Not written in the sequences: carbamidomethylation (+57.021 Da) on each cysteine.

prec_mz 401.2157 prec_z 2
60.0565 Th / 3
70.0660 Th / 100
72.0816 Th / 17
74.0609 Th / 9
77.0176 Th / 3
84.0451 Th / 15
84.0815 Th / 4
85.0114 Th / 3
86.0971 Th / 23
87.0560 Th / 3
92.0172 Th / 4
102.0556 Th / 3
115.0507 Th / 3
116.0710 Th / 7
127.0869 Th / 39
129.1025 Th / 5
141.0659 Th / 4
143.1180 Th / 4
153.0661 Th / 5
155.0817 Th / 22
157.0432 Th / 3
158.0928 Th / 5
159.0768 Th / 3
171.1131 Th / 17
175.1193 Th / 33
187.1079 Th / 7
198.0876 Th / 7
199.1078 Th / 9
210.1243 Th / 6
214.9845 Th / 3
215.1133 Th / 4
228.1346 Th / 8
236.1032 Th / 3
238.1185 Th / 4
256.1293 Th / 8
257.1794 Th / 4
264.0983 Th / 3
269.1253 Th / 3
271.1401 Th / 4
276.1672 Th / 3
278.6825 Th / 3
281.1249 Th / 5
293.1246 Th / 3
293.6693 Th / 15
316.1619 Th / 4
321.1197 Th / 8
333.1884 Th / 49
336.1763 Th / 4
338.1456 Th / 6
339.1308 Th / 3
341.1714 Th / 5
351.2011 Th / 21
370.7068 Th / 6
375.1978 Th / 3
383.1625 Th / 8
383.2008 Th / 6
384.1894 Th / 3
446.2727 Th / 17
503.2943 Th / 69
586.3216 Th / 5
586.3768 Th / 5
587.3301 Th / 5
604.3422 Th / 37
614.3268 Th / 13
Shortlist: {"(carb)-GPTGIGTR": "85%"}
Modified residues: carbamylation on the N-terminus | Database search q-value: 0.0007 | From protein: Probable cytosol aminopeptidase (pepA, A0A0S4KS88) | Position in protein: 485-492 | Organism: Candidatus Nitrospira
Peaks accounted for: y1 at 175.1193 | y2 at 276.1672 | y3 at 333.1884 | y4 at 446.2727 | y5 at 503.2943 | y6 at 604.3422 | y7++ at 351.2011 | b2 at 198.0876 | y1-NH3 at 158.0928 | y3-NH3 at 316.1619 | y6-H2O++ at 293.6693 | b3-H2O at 281.1249 | b4-H2O at 338.1456 | a3 at 271.1401 | TG-H2O internal at 141.0659 | GI-CO internal at 143.1180 | TG internal at 159.0768 | GI internal at 171.1131 | PT internal at 199.1078 | GIG internal at 228.1346 | PTG-H2O internal at 238.1185 | PTG internal at 256.1293 | imm. P at 70.0660 | imm. T at 74.0609 | imm. L/I at 86.0971

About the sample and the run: Sample from Candidatus Nitrospira inopinata. Proteolysis was carried out with trypsin. Fragment spectra were generated by HCD and measured on Q Exactive HF.